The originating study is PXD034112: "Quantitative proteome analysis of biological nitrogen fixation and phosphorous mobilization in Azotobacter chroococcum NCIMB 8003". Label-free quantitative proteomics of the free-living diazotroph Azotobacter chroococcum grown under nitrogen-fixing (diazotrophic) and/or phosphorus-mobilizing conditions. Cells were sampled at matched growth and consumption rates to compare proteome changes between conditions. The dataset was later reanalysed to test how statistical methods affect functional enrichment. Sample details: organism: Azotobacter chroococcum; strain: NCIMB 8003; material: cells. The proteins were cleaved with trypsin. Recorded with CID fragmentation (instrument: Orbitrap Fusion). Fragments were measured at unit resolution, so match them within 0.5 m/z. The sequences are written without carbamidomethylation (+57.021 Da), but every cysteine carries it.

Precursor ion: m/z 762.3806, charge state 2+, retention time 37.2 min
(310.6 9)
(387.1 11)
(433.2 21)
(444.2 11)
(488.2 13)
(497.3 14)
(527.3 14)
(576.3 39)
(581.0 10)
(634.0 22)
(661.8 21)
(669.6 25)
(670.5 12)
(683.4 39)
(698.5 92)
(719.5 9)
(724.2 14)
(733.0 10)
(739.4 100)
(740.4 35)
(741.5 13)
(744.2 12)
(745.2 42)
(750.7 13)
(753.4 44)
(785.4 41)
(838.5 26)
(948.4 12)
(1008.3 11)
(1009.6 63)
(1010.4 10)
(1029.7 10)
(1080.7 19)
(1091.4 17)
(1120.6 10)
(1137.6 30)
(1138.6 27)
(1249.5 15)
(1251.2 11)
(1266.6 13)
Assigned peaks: 433.2 = y4 | 576.3 = y5 +E[Methyl] | 739.4 = y6 +Y | 838.5 = y7 +V | 1009.6 = y9 +GN | 1080.7 = y10 +A | 1137.6 = y11 +G | 1266.6 = y12 +E | 634.0 = y12^2+ | 683.4 = y13^2+ +V | 387.1 = b4 | 444.2 = b5 +G | 785.4 = b9 | 948.4 = b10 +Y | 1091.4 = b11 +E[Methyl] | 1249.5 = b13 +SA | 1120.6 = y11-NH3 | 497.3 = b6-H2O | 753.4 = precursor-H2O^2+ | 740.4 = y6 M+1 | 1010.4 = y9 M+1 | 1138.6 = y11 M+1
Possible sequences:
1) SAVEGAGNVYE[Methyl]SAQK (0.90)
Monoisotopic mass: 1522.7264 Da | Error: +13.3 ppm | Share of listed intensity explained: 64% | Bond coverage: 10 of 14 | Order not fixed by the main ion series: S1-A2, G7-N8, S12-A13, Q14-K15